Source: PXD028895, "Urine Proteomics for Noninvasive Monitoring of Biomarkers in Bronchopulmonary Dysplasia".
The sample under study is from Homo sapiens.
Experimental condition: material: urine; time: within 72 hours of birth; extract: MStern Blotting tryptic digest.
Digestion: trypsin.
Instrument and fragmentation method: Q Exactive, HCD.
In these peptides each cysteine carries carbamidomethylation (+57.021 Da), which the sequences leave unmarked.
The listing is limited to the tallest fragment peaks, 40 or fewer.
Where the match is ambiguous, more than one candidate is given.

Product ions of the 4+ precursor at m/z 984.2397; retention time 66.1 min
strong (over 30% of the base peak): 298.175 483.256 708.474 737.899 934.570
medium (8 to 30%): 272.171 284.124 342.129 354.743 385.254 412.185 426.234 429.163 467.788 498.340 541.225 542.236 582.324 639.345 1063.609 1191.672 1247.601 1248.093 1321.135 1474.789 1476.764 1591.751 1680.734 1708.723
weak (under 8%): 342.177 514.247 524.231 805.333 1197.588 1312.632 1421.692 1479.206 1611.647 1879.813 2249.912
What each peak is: 272.171 = y2, 385.254 = y3, 498.340 = y4, 708.474 = y6, 354.743 = y6++, 934.570 = y8, 467.788 = y8++, 1063.609 = y9, 1191.672 = y10, 1474.789 = y13, 737.899 = y13++, 1247.601 = y22++, 1321.135 = y23++, 1591.751 = y28++, 298.175 = b3, 426.234 = b4, 483.256 = b5, 582.324 = b6, 639.345 = b7, 1312.632 = y23-NH3++, 284.124 = internal PGE, 342.129 = internal PED, 342.177 = internal QGVG, 412.185 = internal PGEQ, 429.163 = internal PEDS, 541.225 = internal PGEQE, 1248.093 = y22++ isotope
Best candidate: [Formyl]-VVAQGVGIPEDSIFTMADRGECVPGEQEPEPILIPR
Assignment confidence: 40%
Lower-ranked matches: none found
Precursor neutral mass: 3932.930 Da